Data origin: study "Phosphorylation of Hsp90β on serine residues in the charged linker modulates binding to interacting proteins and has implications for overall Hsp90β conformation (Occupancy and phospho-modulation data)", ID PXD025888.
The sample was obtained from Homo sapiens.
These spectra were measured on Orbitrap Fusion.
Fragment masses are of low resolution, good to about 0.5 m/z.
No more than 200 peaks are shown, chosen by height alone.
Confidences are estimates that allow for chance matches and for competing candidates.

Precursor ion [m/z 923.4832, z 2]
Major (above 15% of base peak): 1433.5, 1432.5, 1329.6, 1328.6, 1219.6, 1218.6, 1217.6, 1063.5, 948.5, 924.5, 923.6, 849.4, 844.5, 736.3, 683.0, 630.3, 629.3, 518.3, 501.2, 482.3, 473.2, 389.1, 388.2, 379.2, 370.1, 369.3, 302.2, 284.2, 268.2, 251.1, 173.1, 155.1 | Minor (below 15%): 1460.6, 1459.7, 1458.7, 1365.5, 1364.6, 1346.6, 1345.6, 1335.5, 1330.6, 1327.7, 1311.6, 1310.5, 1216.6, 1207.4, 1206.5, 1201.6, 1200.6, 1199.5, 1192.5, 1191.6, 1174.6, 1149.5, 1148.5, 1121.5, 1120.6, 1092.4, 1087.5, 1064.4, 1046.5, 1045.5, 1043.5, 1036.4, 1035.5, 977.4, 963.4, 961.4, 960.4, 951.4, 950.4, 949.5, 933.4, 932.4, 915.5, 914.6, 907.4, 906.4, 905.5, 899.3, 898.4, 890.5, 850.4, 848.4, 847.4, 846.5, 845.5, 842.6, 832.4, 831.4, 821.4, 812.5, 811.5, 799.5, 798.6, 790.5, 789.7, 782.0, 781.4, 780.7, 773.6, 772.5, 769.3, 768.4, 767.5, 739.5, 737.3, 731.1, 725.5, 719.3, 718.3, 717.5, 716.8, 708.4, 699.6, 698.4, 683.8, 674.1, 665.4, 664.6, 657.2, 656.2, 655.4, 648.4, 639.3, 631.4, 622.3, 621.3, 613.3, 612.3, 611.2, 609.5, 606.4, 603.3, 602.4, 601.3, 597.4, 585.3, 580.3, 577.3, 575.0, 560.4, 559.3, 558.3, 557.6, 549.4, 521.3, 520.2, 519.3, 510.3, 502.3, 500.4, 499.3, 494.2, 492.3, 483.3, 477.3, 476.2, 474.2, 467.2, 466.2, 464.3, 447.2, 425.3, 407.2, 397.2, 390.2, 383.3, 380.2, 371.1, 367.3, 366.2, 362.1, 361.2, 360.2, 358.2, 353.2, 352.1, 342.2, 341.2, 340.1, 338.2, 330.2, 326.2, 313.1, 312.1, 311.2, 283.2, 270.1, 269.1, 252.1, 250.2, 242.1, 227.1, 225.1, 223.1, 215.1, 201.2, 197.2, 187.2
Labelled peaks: 155.1 y1, 223.1 a2, 250.2 y2-H2O, 251.1 b2, 268.2 y2, 360.2 a3, 369.3 y3, 370.1 b3-H2O, 371.1 b3-H2O iso1, 388.2 b3, 389.1 b3 iso1, 464.3 y4-H2O, 473.2 a4, 482.3 y4, 501.2 b4, 502.3 b4 iso1, 580.3 y5-NH3, 597.4 y5, 601.3 a5, 611.2 b5-H2O, 629.3 b5, 630.3 b5 iso1, 683.0 b12^2, 698.4 y6, 699.6 y6 iso1, 708.4 b6-H2O, 798.6 y14^2, 811.5 y7, 812.5 y7 iso1, 898.4 b8, 899.3 b8 iso1, 914.6 parent-H2O^2, 948.5 y8, 949.5 y8 iso1, 1035.5 b9, 1063.5 y9, 1064.4 y9 iso1, 1120.6 y10, 1121.5 y10 iso1, 1148.5 b10, 1217.6 y11, 1218.6 y11 iso1, 1327.7 y12-H2O, 1328.6 y12-NH3, 1329.6 y12-NH3 iso1, 1345.6 y12, 1346.6 b12-H2O, 1364.6 b12, 1365.5 b12 iso1, 1458.7 y13, 1459.7 y13 iso1
Interpretation: YSHLQPGDHLTDITLK[Label:13C(6)15N(2)], probability 99%
Formula: C76[13C]6H128N20[15N]2O26; Calculated mass: 1844.9512 Da; Mass error: +0.3 ppm; Protein match: Lysine--tRNA ligase (KARS1, Q15046); Protein's organism: Homo sapiens; Neutral mass: 1844.952 Da; Residues the ladder does not order: Y1-S2